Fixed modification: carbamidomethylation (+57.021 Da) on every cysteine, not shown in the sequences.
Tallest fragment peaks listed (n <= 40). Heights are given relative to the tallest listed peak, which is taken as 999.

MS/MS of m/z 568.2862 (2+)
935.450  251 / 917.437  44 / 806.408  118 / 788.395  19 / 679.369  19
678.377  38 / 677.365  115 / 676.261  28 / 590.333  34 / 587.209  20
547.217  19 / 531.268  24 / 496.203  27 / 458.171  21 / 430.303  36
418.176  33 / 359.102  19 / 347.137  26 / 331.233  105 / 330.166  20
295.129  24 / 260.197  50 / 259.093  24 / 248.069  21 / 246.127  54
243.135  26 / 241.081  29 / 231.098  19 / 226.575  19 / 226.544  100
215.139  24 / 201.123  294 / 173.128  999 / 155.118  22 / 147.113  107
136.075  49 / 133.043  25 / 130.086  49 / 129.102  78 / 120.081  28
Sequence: SLEESCVALK, 99%
Modifications: only the fixed ones
Formula: C47H82N12O18S
Monoisotopic mass: 1134.5591 Da
Precursor mass error: -1.1 ppm
Cleavages seen: 8 of 9
From protein: Type I glutamate--ammonia ligase (glnA, A0ABX5QTI6)
Residues: 404-413
Order not shown by the fragments: S1-L2
Assignments: {"y1-H2O": 129.102, "y1-NH3": 130.086, "imm. C(cam)": 133.043, "y1": 147.113, "a2": 173.128, "b2": 201.123, "internal LE-CO": 215.139, "internal EE-CO": 231.098, "internal EE-H2O": 241.081, "internal LE": 243.135, "internal SC": 248.069, "internal EE": 259.093, "y2": 260.197, "b3": 330.166, "y3": 331.233, "internal SCV": 347.137, "internal SCVA": 418.176, "y4": 430.303, "y5": 590.333, "y6": 677.365, "y7-H2O": 788.395, "y7": 806.408, "y8-H2O": 917.437, "y8": 935.450}

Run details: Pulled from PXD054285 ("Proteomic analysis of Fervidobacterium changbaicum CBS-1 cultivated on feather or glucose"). The sample analysed here came from Fervidobacterium changbaicum. Sample conditions: strain: CBS-1; genome: CP026721. Proteins were digested with trypsin. The data come from Orbitrap Exploris 480.